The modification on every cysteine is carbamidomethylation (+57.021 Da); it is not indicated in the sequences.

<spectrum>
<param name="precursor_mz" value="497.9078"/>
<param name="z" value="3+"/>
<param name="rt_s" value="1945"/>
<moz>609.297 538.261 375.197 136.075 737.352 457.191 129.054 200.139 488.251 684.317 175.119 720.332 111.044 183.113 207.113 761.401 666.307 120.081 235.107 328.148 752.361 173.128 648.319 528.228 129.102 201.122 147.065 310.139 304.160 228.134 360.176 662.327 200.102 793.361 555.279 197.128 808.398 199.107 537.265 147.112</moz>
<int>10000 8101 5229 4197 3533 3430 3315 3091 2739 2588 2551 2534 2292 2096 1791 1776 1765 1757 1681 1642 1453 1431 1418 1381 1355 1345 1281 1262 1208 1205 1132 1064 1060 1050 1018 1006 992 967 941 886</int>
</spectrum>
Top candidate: QVPTEQ[Deamidated]AQAYAER
Confidence: 0.95
Modifications: deamidation on Q6 | Backbone bonds with an ion: 9 of 12 | Neutral mass: 1490.702 Da | Residues the ladder does not order: Q1-V2, P3-E5
Annotation:
m/z 136.075: immonium Y
m/z 175.119: y1
m/z 197.128: internal-VP
m/z 199.107: internal-PT
m/z 200.102: internal-AQ
m/z 200.139: a2
m/z 207.113: internal-AY-CO
m/z 228.134: b2
m/z 235.107: internal-AY
m/z 304.160: y2
m/z 310.139: internal-PTE-H2O
m/z 328.148: internal-PTE
m/z 360.176: y6-H2O²⁺
m/z 375.197: y3
m/z 457.191: internal-PTEQ[Deamidated]
m/z 528.228: internal-PTEQ[Deamidated]A
m/z 537.265: b5-H2O
m/z 538.261: y4
m/z 555.279: b5
m/z 609.297: y5
m/z 666.307: b6-H2O
m/z 684.317: b6
m/z 720.332: y6-NH3
m/z 737.352: y6
m/z 808.398: y7

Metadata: Species sampled: Homo sapiens. Digestion protease: trypsin. Precursor fragmentation: HCD.